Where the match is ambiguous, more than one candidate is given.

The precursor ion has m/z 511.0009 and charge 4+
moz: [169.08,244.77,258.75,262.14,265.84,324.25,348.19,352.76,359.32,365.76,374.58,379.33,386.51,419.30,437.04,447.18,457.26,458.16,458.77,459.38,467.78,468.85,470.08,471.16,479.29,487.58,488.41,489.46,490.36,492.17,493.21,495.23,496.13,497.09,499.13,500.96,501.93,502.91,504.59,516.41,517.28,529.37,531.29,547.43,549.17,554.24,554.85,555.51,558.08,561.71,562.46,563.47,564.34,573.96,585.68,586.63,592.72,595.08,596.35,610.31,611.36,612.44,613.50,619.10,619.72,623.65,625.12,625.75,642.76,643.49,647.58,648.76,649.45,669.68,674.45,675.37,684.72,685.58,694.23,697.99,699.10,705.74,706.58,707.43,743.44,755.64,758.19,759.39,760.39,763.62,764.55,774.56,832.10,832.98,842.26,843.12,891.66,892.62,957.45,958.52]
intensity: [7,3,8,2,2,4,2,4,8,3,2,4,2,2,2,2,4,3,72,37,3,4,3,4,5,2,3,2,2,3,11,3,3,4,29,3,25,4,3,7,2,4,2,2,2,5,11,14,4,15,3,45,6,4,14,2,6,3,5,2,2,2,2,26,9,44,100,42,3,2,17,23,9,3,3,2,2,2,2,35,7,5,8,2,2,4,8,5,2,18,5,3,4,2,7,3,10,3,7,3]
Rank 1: PAPLHMTFDDGRGDGDVLK (99%)
Calculated monoisotopic mass: 2039.9735 Da
Precursor error: +0.5 ppm
Explained intensity: 40%
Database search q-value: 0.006
Protein: Uncharacterized protein (CHLRE_01g038850v5, A0A2K3E781)
Measured neutral mass: 2039.974 Da
Order taken from the database: P3-L4, F8-D10, G11-D14, G15-D16, L18-K19
Ions assigned:
b2 169.08
y3 359.32
b4 379.33
y9++ 458.77
y5 531.29
b16+++ 561.71
b10++ 563.47
y17+++ 625.12
y12++ 647.58
y18+++ 648.76
y13++ 697.99
y14++ 763.62
b17++ 891.66

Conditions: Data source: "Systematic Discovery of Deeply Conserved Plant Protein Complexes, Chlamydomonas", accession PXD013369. Organism(s): Chlamydomonas reinhardtii. Conditions of this sample: run type: fraction series; strain: UTEX 2337 (cell wall-less); material: whole cells; extract: nuclear extract (CelLytic PN kit); method: size exclusion fractionation (BioSep-SEC-s4000), Orbitrap Fusion; fraction: 27. The proteins were cleaved with trypsin. Fragment masses are of low resolution, good to about 0.5 m/z.